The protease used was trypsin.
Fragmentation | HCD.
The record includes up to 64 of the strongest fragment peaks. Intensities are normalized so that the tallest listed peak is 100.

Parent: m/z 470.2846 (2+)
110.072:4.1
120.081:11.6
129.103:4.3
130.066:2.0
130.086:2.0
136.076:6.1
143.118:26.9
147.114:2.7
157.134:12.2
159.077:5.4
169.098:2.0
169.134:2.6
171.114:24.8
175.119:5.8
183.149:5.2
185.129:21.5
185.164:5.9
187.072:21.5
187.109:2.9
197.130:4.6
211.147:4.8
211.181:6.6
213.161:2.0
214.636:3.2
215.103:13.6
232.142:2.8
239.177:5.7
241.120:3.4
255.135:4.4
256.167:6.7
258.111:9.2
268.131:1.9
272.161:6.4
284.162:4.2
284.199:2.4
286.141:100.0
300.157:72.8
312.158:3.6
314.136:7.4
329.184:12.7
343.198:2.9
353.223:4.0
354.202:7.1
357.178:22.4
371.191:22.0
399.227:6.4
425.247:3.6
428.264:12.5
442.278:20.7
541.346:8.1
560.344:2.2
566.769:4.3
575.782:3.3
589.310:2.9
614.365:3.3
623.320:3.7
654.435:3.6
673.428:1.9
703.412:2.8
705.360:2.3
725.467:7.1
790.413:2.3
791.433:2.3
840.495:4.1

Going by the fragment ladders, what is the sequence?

Charge 2+ and m/z 470.2846 put the neutral mass of the precursor at 938.555 Da.

y ions, from the C-terminus, starting at water plus a proton (19.018):
y1 175.119: +156.101 = R
y2 232.142: +57.023 = G
y4 442.278: +210.136 = a gap consistent with L/I + P
y5 541.346: +99.068 = V
y6 654.435: +113.089 = L/I
y7 725.467: +71.032 = A
y8 840.495: +115.028 = D
Intact peptide (MH+) less the final y ion: 99.07 = V

We read the b series from the N-terminus, starting from a proton (1.007):
b2 215.103: +214.096 = a gap consistent with D + V
b3 286.141: +71.038 = A
b4 399.227: +113.086 = L/I

That gives VDALV{210.136}GR; these steps do not settle the rest. Mass does not tell L from I, so L stands for either.

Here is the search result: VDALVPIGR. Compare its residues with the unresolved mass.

210.136: PI, 210.137 by calculation
Its calculated mass is 938.555 Da, and the precursor gives 938.555.

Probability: 0.99
Interpreted peaks: 175.12 = y1; 232.14 = y2; 442.28 = y4; 541.35 = y5; 654.44 = y6; 725.47 = y7; 840.50 = y8; 215.10 = b2; 286.14 = b3; 399.23 = b4; 425.25 = y4-NH3; 268.13 = b3-H2O; 187.11 = a2; 284.20 = internal ALV; 300.16 = internal DAL